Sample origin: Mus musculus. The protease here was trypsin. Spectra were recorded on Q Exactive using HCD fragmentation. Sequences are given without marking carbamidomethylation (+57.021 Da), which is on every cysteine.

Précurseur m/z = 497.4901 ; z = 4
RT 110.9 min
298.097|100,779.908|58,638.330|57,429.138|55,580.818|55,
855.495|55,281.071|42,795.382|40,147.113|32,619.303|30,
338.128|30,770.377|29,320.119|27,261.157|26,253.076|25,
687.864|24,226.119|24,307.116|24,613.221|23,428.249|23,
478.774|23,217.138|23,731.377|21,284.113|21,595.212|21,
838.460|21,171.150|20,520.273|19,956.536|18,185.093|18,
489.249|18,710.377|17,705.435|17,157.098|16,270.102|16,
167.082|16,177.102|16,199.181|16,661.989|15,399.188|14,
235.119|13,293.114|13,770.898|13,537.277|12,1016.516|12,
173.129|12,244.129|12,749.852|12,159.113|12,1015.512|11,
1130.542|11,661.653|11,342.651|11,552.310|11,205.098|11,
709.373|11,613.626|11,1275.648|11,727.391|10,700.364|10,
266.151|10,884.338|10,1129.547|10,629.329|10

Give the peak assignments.
298.10,internal-CH
779.91,y14(2+)
638.33,y11(2+)
429.14,b3
580.82,y10(2+)
855.50,y7
147.11,y1
619.30,y16(3+)
261.16,y2
687.86,y12(2+)
307.12,b5(2+)
613.22,b5
428.25,y7(2+)
478.77,y8(2+)
731.38,y13(2+)
595.21,b5-H2O
838.46,y7-NH3
520.27,y14(3+)
956.54,y8
185.09,internal-PS
489.25,y4
157.10,internal-PS-CO
270.10,internal-CH-CO
167.08,internal-PS-H2O
177.10,internal-GF-CO
399.19,internal-PSVD
235.12,internal-HP
770.90,y14-H2O(2+)
244.13,y2-NH3
749.85,b13(2+)
552.31,y9(2+)
205.10,internal-GF
1275.65,y11
884.34,b8
629.33,y11-H2O(2+)

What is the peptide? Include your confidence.
MCHPSVDGFTPRLPMNK
How sure: 0.99

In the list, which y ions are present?
y1, y2, y4, y7, y8, y9, y10, y11, y12, y13, y14 and y16.

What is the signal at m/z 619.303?
Assignment for m/z 619.303: y16(3+), i.e. the last 16 residues (CHPSVDGFTPRLPMNK), charge 3+.

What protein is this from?
Carbamoyl-phosphate synthase [ammonia], mitochondrial (Cps1, Q8C196), residues 815 to 831.